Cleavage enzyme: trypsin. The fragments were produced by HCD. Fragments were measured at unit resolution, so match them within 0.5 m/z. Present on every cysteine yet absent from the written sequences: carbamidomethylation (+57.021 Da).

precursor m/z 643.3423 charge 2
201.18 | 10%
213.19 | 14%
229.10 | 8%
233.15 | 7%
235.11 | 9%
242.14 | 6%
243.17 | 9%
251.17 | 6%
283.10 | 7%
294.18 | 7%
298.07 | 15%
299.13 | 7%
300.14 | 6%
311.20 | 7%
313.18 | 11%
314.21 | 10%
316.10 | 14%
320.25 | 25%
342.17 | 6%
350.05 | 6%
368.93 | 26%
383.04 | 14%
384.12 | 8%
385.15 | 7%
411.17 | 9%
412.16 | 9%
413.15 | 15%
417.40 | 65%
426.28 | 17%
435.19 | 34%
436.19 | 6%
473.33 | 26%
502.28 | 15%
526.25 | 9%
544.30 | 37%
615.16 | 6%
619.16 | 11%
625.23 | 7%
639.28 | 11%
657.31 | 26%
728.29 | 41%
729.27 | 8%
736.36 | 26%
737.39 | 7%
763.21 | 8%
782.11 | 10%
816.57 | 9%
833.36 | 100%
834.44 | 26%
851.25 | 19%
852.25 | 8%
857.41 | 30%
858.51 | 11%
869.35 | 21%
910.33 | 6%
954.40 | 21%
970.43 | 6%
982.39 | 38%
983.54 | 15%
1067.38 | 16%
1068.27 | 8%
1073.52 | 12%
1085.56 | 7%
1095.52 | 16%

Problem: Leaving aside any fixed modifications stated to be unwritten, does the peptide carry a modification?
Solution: None to report.

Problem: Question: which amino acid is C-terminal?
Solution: R = arginine.

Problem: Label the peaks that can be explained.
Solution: 473.33 y4+, 544.30 y5+, 657.31 y6+, 728.29 y7+, 857.41 y8+, 1085.56 y10+, 201.18 b2+, 316.10 b3+, 526.25 y5-H2O+, 298.07 b3-H2O+, 411.17 b4-H2O+, 729.27 y7+ M+1, 858.51 y8+ M+1

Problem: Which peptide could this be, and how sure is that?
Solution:
#1 EADLEALAGQLR, 0.99

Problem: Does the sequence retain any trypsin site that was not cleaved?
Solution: Count: 0.

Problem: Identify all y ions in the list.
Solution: y4, y5, y6, y7, y8 and y10.

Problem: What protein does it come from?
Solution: Sulfur carrier protein ThiS adenylyltransferase (thiF, O31619), residues 275 to 286.

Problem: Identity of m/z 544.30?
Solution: The peak at m/z 544.30 comes from y5+, that is, the last 5 residues (AGQLR), charge 1+.